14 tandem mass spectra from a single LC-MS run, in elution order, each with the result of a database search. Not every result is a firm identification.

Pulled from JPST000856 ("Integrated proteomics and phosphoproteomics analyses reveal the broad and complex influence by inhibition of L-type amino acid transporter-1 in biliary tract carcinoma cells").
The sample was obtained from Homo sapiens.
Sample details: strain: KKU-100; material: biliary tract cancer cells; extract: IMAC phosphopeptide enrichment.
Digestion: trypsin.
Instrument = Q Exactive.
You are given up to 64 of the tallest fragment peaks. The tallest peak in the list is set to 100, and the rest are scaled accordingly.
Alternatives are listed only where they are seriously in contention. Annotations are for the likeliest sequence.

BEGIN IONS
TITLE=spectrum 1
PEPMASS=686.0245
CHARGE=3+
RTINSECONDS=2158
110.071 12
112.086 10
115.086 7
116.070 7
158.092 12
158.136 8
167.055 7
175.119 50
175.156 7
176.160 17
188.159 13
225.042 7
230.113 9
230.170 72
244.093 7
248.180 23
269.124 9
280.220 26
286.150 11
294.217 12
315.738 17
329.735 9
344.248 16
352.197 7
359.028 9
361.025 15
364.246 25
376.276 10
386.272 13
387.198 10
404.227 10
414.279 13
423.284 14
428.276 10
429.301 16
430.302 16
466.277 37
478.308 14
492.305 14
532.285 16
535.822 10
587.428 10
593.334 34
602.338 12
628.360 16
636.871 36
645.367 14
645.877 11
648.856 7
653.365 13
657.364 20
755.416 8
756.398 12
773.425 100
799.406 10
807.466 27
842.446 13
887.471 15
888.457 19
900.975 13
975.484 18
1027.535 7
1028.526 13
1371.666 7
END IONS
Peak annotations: 112.086 -> imm. R-NH3, 158.092 -> y1-NH3, 175.119 -> y1, 230.113 -> int(QT), 230.170 -> whole tag, 244.093 -> int(N[+0.9840]Q), 286.150 -> y2-NH3, 294.217 -> b1++, 329.735 -> b2++, 364.246 -> b3-H2O++, 387.198 -> y3-NH3, 404.227 -> y3, 428.276 -> b4-H2O++, 492.305 -> b5-H2O++, 532.285 -> y4, 535.822 -> b6-H3PO4++, 587.428 -> b1, 593.334 -> b7-H3PO4++, 645.367 -> y5, 653.365 -> prec-H3PO4+++, 657.364 -> b8-H3PO4++, 755.416 -> y6-H2O, 756.398 -> y6-NH3, 773.425 -> y6, 888.457 -> y7, 1028.526 -> prec++, 1371.666 -> y12-H3PO4
Candidates, best first:
  [+229.1629]-K[+229.1629]ASQQS[+79.9663]N[+0.9840]QIQTQR - 60%
  [+229.1629]-K[+229.1629]AS[+79.9663]QQSNQIQTQR selected as M+1 - 25%

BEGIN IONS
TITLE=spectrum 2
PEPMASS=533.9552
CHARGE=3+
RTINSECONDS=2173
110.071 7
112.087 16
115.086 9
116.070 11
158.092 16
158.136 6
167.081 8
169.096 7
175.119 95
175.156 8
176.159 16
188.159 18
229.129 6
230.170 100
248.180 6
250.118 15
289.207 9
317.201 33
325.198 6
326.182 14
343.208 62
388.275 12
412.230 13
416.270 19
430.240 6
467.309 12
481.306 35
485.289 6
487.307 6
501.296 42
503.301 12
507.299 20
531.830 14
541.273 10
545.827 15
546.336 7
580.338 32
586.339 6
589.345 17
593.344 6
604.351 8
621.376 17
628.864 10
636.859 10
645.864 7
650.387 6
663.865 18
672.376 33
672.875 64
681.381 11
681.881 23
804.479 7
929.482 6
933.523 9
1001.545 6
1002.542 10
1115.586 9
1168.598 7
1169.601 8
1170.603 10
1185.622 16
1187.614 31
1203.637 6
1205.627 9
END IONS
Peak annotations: 112.087 -> imm. R-NH3, 158.092 -> y1-NH3, 169.096 -> int(PA), 175.119 -> y1, 229.129 -> y2-NH3, 230.170 -> whole tag, 289.207 -> a1, 317.201 -> b1, 325.198 -> y3-H2O, 326.182 -> y3-NH3, 343.208 -> y3, 388.275 -> a2, 412.230 -> y4-H3PO4, 416.270 -> b2, 481.306 -> b5++, 485.289 -> b3-H2O, 487.307 -> int(K[+229.1629]E), 501.296 -> prec-H3PO4+++, 503.301 -> b3, 541.273 -> y5-H3PO4, 545.827 -> b6++, 580.338 -> b7-H3PO4++, 586.339 -> b4-H2O, 593.344 -> y9-H3PO4++, 604.351 -> b4, 628.864 -> b8-H3PO4++
Candidates, best first:
  [+229.1629]-SVSTK[+229.1629]ES[+79.9663]PAR - 99%
Chemical formula: C59[13C]8H117N16[15N]2O24P; Calculated monoisotopic mass: 1598.8435 Da; Order not fixed by the main ion series: P8-A9

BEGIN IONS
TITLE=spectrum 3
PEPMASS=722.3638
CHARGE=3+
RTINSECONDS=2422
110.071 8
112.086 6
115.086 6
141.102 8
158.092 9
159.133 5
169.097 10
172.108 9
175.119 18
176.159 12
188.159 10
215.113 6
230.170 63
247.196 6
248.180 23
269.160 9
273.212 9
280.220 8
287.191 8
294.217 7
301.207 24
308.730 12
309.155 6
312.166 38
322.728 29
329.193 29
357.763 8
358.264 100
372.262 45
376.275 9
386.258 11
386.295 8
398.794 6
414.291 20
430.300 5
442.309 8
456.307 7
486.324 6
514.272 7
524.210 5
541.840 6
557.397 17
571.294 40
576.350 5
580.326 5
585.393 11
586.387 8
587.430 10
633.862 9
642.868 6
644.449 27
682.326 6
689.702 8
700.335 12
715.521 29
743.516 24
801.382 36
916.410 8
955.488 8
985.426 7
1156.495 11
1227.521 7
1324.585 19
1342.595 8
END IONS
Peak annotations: 112.086 -> imm. R-NH3, 141.102 -> int(PA-CO), 158.092 -> y1-NH3, 169.097 -> int(PA), 175.119 -> y1, 215.113 -> y2-NH3, 230.170 -> whole tag, 294.217 -> b1++, 312.166 -> y3-NH3, 322.728 -> b2++, 329.193 -> y3, 372.262 -> b3++, 456.307 -> b5++, 514.272 -> y5, 541.840 -> b7++, 571.294 -> y6, 576.350 -> b8-H3PO4++, 587.430 -> b1, 633.862 -> b9-H3PO4++, 644.449 -> b2, 682.326 -> y7-H2O, 689.702 -> prec-H3PO4+++, 700.335 -> y7, 715.521 -> a3, 743.516 -> b3, 801.382 -> y8, 916.410 -> y9, 985.426 -> y10-H3PO4, 1156.495 -> y12-H3PO4, 1324.585 -> y14-H3PO4
Candidates, best first:
  [+229.1629]-K[+229.1629]GVPAGNS[+79.9663]DTEGGQPGR - 99%
Chemical formula: C81[13C]8H148N25[15N]2O33P; Calculated monoisotopic mass: 2164.0680 Da; Order not fixed by the main ion series: P4-A5, G6-N7, G13-Q14, P15-G16

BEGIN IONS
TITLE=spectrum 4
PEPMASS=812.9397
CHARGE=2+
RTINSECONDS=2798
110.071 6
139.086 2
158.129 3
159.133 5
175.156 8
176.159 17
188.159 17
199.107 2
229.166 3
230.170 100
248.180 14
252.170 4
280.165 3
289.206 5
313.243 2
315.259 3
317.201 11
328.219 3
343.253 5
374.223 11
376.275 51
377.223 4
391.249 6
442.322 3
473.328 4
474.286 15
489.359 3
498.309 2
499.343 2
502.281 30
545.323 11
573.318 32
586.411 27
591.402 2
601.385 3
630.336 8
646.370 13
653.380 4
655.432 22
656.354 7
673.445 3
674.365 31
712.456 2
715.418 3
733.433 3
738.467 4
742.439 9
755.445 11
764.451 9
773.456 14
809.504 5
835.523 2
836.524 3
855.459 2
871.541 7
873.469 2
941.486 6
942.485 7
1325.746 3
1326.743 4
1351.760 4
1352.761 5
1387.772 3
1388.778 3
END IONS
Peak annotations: 199.107 -> int(TP), 230.170 -> whole tag, 289.206 -> a1, 317.201 -> b1, 374.223 -> b2, 376.275 -> y1, 474.286 -> a3, 489.359 -> y2, 502.281 -> b3, 545.323 -> a4, 573.318 -> b4, 586.411 -> y3, 646.370 -> a5, 655.432 -> y4-H3PO4, 656.354 -> b5-H2O, 674.365 -> b5, 941.486 -> b8-H3PO4
Candidates, best first:
  [+229.1629]-SGQATPTS[+79.9663]PIK[+229.1629] - 75%
  [+229.1629]-SGQAT[+79.9663]PTSPIK[+229.1629] - 20%
  [+229.1629]-SGQATPT[+79.9663]SPIK[+229.1629] - 5%

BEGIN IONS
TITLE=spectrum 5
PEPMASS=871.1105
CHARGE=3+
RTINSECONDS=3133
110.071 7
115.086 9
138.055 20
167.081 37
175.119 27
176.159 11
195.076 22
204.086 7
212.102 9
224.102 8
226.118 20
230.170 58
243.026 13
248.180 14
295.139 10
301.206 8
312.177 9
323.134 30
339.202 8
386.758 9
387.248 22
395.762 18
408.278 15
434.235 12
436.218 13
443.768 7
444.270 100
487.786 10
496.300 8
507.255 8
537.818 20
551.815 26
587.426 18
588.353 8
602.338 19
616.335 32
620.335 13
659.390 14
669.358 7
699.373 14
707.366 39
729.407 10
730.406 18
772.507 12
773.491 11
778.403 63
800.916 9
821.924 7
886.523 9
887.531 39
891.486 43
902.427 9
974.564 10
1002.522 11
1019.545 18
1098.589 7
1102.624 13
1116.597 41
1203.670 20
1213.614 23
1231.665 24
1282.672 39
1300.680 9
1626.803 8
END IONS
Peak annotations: 175.119 -> y1, 226.118 -> int(PQ), 230.170 -> whole tag, 339.202 -> int(PQL), 386.758 -> b3++, 434.235 -> y4, 444.270 -> b4++, 587.426 -> b1, 620.335 -> y6, 699.373 -> b9-H3PO4++, 707.366 -> y7, 772.507 -> b3, 778.403 -> y8, 887.531 -> b4, 891.486 -> y9, 1002.522 -> y10-NH3, 1019.545 -> y10, 1098.589 -> y11-H2O, 1116.597 -> y11, 1282.672 -> y13-H2O, 1300.680 -> y13, 1626.803 -> y16-H3PO4
Candidates, best first:
  [+229.1629]-K[+229.1629]ANN[+0.9840]S[+79.9663]QEPSPQLASSVASTR - 80%
  [+229.1629]-K[+229.1629]AN[+0.9840]NS[+79.9663]QEPSPQLASSVASTR - 10%

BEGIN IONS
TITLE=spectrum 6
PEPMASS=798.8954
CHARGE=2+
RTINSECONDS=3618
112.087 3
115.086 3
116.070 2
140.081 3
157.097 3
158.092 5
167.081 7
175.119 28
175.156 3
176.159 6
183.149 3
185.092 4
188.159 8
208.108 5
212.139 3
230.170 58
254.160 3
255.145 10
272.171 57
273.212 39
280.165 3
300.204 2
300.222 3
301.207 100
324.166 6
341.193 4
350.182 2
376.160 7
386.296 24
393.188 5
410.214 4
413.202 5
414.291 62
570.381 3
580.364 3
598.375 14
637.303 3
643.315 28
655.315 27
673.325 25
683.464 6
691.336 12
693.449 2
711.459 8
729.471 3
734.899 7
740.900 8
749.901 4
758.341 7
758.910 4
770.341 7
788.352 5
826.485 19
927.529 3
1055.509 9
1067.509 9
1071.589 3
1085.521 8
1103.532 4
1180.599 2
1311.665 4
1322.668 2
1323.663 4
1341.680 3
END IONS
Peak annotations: 112.087 -> imm. R-NH3, 157.097 -> int(PS-CO), 158.092 -> y1-NH3, 167.081 -> int(PS-H2O), 175.119 -> y1, 185.092 -> int(PS), 230.170 -> whole tag, 254.160 -> y2-H2O, 255.145 -> y2-NH3, 272.171 -> y2, 273.212 -> a1, 301.207 -> b1, 341.193 -> y3-H2O, 386.296 -> a2, 413.202 -> int(PSLN[+0.9840]), 414.291 -> b2, 570.381 -> a4, 580.364 -> b4-H2O, 598.375 -> b4, 673.325 -> y7-H3PO4, 683.464 -> a5, 693.449 -> b5-H2O, 711.459 -> b5, 749.901 -> prec-H3PO4++, 788.352 -> y8-H3PO4, 826.485 -> b6, 1085.521 -> y11-H3PO4
Candidates, best first:
  [+229.1629]-ALPSLN[+0.9840]T[+79.9663]GSSSPR - 85%
  something else - 15%
Chemical formula: C61[13C]4H111N17[15N]O26P; Calculated monoisotopic mass: 1595.7759 Da; Order not fixed by the main ion series: P3-S4, T7-S11

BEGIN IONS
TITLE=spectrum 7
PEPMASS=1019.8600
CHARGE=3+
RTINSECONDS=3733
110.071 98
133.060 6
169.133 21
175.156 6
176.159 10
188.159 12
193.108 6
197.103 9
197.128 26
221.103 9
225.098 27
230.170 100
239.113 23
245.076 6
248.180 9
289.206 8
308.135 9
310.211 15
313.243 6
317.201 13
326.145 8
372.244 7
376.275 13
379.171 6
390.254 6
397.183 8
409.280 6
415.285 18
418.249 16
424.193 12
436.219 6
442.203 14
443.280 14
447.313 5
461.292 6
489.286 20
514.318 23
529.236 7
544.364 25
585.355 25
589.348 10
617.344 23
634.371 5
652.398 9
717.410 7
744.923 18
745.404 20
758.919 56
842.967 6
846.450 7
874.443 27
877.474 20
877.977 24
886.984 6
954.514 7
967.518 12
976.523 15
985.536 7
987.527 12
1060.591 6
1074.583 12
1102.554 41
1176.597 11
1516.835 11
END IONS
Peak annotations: 110.071 -> imm. H, 133.060 -> y1, 169.133 -> int(PV-CO), 197.103 -> int(SH-CO), 197.128 -> int(PV), 221.103 -> int(HT-H2O), 225.098 -> int(SH), 230.170 -> whole tag, 239.113 -> int(HT), 289.206 -> a1, 308.135 -> int(SHT-H2O), 310.211 -> int(PVI), 317.201 -> b1, 326.145 -> int(SHT), 390.254 -> a2, 397.183 -> int(ASHT), 409.280 -> int(PVIV), 415.285 -> int(GK[+229.1629]), 418.249 -> b2, 424.193 -> y4-H2O, 442.203 -> y4, 461.292 -> a3, 489.286 -> b3, 529.236 -> y5, 589.348 -> a4, 617.344 -> b4, 717.410 -> a5, 745.404 -> b5, 758.919 -> b10++, 842.967 -> b12++, 846.450 -> a6, 874.443 -> b6, 877.474 -> b13-H3PO4++, 877.977 -> b13-H3PO4++ isotope, 976.523 -> b15-H3PO4++, 987.527 -> b7, 1074.583 -> b17-H3PO4++, 1102.554 -> b8, 1516.835 -> b10
Candidates, best first:
  [+229.1629]-STAQQELDGK[+229.1629]PAS[+79.9663]PTPVIVASHTAN - 85%
  [+229.1629]-STAQQELDGK[+229.1629]PASPT[+79.9663]PVIVASHTAN - 15%
Chemical formula: C123[13C]8H216N33[15N]2O46P; Calculated monoisotopic mass: 3056.5585 Da; Order not fixed by the main ion series: G9-K10, P11-A12, S13-A20, H22-A24

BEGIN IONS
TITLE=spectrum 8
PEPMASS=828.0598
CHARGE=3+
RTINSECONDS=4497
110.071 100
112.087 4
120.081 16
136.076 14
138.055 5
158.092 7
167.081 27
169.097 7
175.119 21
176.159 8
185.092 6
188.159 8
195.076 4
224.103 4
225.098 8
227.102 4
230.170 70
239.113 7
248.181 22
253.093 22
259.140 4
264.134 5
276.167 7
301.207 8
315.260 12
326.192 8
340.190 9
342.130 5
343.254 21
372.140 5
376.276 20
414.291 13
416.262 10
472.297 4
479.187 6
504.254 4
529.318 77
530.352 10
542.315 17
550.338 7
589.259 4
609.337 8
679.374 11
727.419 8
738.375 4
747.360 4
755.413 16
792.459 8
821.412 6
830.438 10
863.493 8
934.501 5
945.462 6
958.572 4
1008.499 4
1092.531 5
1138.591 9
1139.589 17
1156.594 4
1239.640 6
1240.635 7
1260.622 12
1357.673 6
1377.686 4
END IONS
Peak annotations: 110.071 -> imm. H, 112.087 -> imm. R-NH3, 120.081 -> imm. F, 136.076 -> imm. Y, 158.092 -> y1-NH3, 175.119 -> y1, 225.098 -> int(HD-CO), 227.102 -> int(PE), 230.170 -> whole tag, 239.113 -> int(HT), 253.093 -> int(HD), 259.140 -> y2-NH3, 276.167 -> y2, 315.260 -> a1, 342.130 -> int(DPE), 343.254 -> b1, 414.291 -> b2, 479.187 -> int(DPEH), 504.254 -> b7++, 529.318 -> b3, 609.337 -> y5, 727.419 -> a5, 738.375 -> y6, 755.413 -> b5, 821.412 -> y7-H3PO4, 934.501 -> y8-H3PO4, 1138.591 -> y10-H3PO4, 1139.589 -> y10-H3PO4 isotope, 1239.640 -> y11-H3PO4, 1240.635 -> y11-H3PO4 isotope
Candidates, best first:
  [+229.1629]-IADPEHDHTGFLT[+79.9663]EYVATR selected as M+1 - 98%
Chemical formula: C104[13C]4H163N27[15N]O37P; Calculated monoisotopic mass: 2480.1576 Da; Order not fixed by the main ion series: P4-E5, H6-D7, H8-T13, Y15-A17

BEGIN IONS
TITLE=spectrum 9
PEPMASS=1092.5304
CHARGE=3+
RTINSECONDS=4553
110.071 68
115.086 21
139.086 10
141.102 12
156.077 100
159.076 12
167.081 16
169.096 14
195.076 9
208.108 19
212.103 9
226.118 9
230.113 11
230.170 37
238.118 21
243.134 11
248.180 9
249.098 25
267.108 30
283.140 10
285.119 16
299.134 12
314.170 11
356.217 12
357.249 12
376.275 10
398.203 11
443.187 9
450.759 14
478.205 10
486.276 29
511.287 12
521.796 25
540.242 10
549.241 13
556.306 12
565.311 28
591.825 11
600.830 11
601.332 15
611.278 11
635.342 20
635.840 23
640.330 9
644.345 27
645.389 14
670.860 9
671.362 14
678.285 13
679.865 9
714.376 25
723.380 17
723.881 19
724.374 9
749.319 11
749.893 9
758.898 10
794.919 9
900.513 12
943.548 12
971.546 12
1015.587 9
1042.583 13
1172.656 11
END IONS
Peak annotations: 110.071 -> imm. H, 141.102 -> int(AP-CO), 156.077 -> y1, 159.076 -> int(SA), 169.096 -> int(AP), 212.103 -> int(SAA-H2O), 226.118 -> int(PAG), 230.113 -> int(SAA), 230.170 -> whole tag, 243.134 -> int(LE), 267.108 -> y2-H2O, 283.140 -> int(PAGG), 285.119 -> y2, 314.170 -> int(EAL), 356.217 -> int(LEL), 398.203 -> y3, 450.759 -> b7++, 486.276 -> b8++, 511.287 -> y4, 521.796 -> b9++, 556.306 -> b10-H2O++, 565.311 -> b10++, 591.825 -> b11-H2O++, 600.830 -> b11++, 601.332 -> b11++ isotope, 635.342 -> b12-H2O++, 635.840 -> b12-H2O++ isotope, 640.330 -> y5, 644.345 -> b12++, 645.389 -> b4, 670.860 -> b13-H2O++, 671.362 -> b13-H2O++ isotope, 679.865 -> b13++, 714.376 -> b14-H2O++, 723.380 -> b14++, 723.881 -> b14++ isotope, 749.893 -> b15-H2O++, 758.898 -> b15++, 900.513 -> b7, 943.548 -> a8, 971.546 -> b8, 1042.583 -> b9
Candidates, best first:
  [+229.1629]-RSTAPSAAASASASAAASS[+79.9663]PAGGGAEALELLEH - 50%
  [+229.1629]-RSTAPSAAASASASAAAS[+79.9663]SPAGGGAEALELLEH - 15%
  [+229.1629]-RSTAPSAAASASAS[+79.9663]AAASSPAGGGAEALELLEH - 10%
  [+229.1629]-RSTAPSAAASAS[+79.9663]ASAAASSPAGGGAEALELLEH - 5%
  something else - 20%

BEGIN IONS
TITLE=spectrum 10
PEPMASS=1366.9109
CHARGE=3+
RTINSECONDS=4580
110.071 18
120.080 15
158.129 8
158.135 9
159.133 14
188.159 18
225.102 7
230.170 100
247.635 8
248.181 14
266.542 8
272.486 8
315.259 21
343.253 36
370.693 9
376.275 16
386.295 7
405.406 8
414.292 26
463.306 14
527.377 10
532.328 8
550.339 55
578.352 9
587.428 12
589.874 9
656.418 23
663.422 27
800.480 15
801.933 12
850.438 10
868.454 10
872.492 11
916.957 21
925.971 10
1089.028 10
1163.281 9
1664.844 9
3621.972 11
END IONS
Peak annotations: 110.071 -> imm. H, 230.170 -> whole tag, 315.259 -> a1, 343.253 -> b1, 376.275 -> y1, 386.295 -> a2, 414.292 -> b2, 463.306 -> y2, 527.377 -> b3, 532.328 -> y3-H2O, 550.339 -> y3, 656.418 -> b4, 663.422 -> y4, 800.480 -> y5, 850.438 -> b13++, 872.492 -> b6
Candidates, best first:
  [+229.1629]-IALESEGRPEEQMES[+79.9663]DNC[+57.0215]SGGDDDWT[+79.9663]HLSSK[+229.1629] selected as M+1 - 30%
  [+229.1629]-IALESEGRPEEQMES[+79.9663]DNC[+57.0215]S[+79.9663]GGDDDWTHLSSK[+229.1629] selected as M+1 - 30%
  [+229.1629]-IALESEGRPEEQMESDNC[+57.0215]S[+79.9663]GGDDDWT[+79.9663]HLSSK[+229.1629] selected as M+1 - 20%
  something else - 20%

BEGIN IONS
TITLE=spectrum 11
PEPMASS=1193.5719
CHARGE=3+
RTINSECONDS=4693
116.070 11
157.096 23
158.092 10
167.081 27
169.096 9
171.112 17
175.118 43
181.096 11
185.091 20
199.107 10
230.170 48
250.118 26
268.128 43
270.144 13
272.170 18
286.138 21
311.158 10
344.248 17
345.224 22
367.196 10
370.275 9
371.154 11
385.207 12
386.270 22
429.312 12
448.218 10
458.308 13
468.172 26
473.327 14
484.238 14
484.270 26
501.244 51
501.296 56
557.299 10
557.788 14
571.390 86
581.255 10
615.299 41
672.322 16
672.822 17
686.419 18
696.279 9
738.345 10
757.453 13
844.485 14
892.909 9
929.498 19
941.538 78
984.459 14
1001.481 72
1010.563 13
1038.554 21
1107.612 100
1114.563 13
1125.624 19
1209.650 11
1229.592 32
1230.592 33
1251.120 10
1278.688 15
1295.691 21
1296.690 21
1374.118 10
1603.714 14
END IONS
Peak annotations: 157.096 -> int(PS-CO), 158.092 -> y1-NH3, 167.081 -> int(PS-H2O), 171.112 -> int(LG), 175.118 -> y1, 181.096 -> int(TP-H2O), 185.091 -> int(PS), 199.107 -> int(TP), 230.170 -> whole tag, 286.138 -> int(IN[+0.9840]G), 345.224 -> y3, 371.154 -> int(PSAD), 385.207 -> int(PSTV), 386.270 -> b1, 458.308 -> y4, 484.238 -> int(PSADL), 484.270 -> b2-NH3, 501.244 -> b7++, 501.296 -> b2, 557.788 -> b8++, 571.390 -> y5, 615.299 -> b9++, 672.322 -> b11++, 672.822 -> b11++ isotope, 686.419 -> y6, 757.453 -> y7, 844.485 -> y8, 941.538 -> y9, 984.459 -> b7-NH3, 1001.481 -> b7, 1010.563 -> y10-H2O, 1107.612 -> y11-H2O, 1114.563 -> b8, 1125.624 -> y11, 1209.650 -> y12-NH3, 1229.592 -> b9, 1230.592 -> b9 isotope, 1295.691 -> y13-H2O, 1296.690 -> y13-H2O isotope, 1603.714 -> b13
Candidates, best first:
  [+229.1629]-RDPSSNDIN[+0.9840]GGMEPT[+79.9663]PSTVSTPSPSADLLGLR - 90%
Chemical formula: C143[13C]4H242N40[15N]O58PS; Calculated monoisotopic mass: 3577.6810 Da; Order not fixed by the main ion series: P3-D7, M12-E13, P14-T21, P22-S23, G30-L31

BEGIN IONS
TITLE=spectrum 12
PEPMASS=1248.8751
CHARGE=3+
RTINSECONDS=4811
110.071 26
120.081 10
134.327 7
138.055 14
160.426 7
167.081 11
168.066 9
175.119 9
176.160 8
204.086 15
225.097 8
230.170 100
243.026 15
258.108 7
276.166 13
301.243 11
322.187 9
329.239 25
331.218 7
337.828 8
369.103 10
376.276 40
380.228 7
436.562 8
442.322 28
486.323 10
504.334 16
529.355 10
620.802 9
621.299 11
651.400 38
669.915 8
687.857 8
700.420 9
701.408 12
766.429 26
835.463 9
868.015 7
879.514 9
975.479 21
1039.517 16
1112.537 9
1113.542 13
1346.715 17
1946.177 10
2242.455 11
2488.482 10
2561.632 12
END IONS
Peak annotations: 110.071 -> imm. H, 120.081 -> imm. F, 230.170 -> whole tag, 258.108 -> int(QE), 301.243 -> a1, 329.239 -> b1, 376.276 -> y1, 442.322 -> b2, 486.323 -> y2-H2O, 504.334 -> y2, 529.355 -> b3, 620.802 -> b9++, 621.299 -> b9++ isotope, 651.400 -> y3, 700.420 -> b5, 766.429 -> y4, 879.514 -> y5, 975.479 -> b7, 1112.537 -> b8, 1113.542 -> b8 isotope, 1346.715 -> y10-CH4SO
Candidates, best first:
  [+229.1629]-VLSGNC[+57.0215]N[+0.9840]HQEGT[+79.9663]S[+79.9663]SDDELPSAEM[+15.9949]IDFQK[+229.1629] selected as M+1 - 65%
  [+229.1629]-VLSGN[+0.9840]C[+57.0215]NHQEGT[+79.9663]S[+79.9663]SDDELPSAEM[+15.9949]IDFQK[+229.1629] selected as M+1 - 20%

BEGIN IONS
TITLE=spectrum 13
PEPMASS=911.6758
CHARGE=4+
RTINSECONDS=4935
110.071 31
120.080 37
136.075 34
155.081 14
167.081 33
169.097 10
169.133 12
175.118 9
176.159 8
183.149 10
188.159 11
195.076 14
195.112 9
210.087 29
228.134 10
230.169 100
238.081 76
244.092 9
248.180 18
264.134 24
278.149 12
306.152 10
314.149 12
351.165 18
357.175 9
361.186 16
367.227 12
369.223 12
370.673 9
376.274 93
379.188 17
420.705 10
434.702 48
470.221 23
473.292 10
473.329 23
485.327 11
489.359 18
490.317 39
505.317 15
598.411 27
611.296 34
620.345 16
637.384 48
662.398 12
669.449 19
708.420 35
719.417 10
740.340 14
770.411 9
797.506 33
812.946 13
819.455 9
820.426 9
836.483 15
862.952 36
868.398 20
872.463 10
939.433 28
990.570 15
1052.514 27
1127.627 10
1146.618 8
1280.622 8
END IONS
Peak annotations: 110.071 -> imm. H, 120.080 -> imm. F, 230.169 -> whole tag, 306.152 -> b3++, 357.175 -> int(LDQ), 367.227 -> b1, 370.673 -> b4++, 376.274 -> y1, 434.702 -> b5++, 470.221 -> b6++, 473.292 -> y2-NH3, 490.317 -> y2, 611.296 -> b3, 637.384 -> y3, 708.420 -> y4, 740.340 -> b4, 819.455 -> y5-NH3, 836.483 -> y5, 868.398 -> b5, 939.433 -> b6, 1052.514 -> b7, 1280.622 -> b9
Candidates, best first:
  [+229.1629]-HEDEQALLDQNSQT[+79.9663]PPPS[+79.9663]PFSVQAFNK[+229.1629] selected as M+1 - 30%
  [+229.1629]-HEDEQALLDQNS[+79.9663]QT[+79.9663]PPPSPFSVQAFNK[+229.1629] selected as M+1 - 15%
  [+229.1629]-HEDEQALLDQNSQT[+79.9663]PPPSPFS[+79.9663]VQAFNK[+229.1629] selected as M+1 - 10%
  [+229.1629]-HEDEQALLDQNS[+79.9663]QTPPPS[+79.9663]PFSVQAFNK[+229.1629] selected as M+1 - 10%
  something else - 35%

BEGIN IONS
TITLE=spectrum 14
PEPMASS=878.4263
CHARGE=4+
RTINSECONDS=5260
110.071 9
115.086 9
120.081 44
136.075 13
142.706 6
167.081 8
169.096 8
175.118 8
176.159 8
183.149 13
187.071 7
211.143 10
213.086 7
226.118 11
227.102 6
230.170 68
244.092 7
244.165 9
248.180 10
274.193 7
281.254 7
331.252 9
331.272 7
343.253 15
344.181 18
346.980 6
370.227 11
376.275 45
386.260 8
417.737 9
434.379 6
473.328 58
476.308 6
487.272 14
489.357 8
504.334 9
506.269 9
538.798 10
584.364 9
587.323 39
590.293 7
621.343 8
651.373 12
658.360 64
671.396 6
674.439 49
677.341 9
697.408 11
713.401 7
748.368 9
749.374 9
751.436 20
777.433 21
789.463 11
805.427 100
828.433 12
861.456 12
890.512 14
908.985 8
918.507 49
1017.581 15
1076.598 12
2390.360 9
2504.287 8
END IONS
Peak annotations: 120.081 -> imm. F, 187.071 -> int(DA), 227.102 -> int(EP), 230.170 -> whole tag, 343.253 -> b1, 376.275 -> y1, 504.334 -> y2, 584.364 -> int(EPK[+229.1629]), 587.323 -> b3, 658.360 -> b4, 674.439 -> y4, 713.401 -> int(EEPK[+229.1629]), 751.436 -> y9++, 777.433 -> a5, 789.463 -> y5, 805.427 -> b5, 828.433 -> int(PK[+229.1629]EEN[+0.9840]), 890.512 -> a6, 908.985 -> y12++, 918.507 -> b6, 1017.581 -> b7
Candidates, best first:
  [+229.1629]-LEDAFIVIS[+79.9663]DS[+79.9663]DGEEPK[+229.1629]EEN[+0.9840]GLQK[+229.1629] - 90%
Chemical formula: C138[13C]12H241N30[15N]3O58P2; Calculated monoisotopic mass: 3509.6712 Da; Order not fixed by the main ion series: E2-D3, I8-D12, G13-E15, P16-E19, G21-L22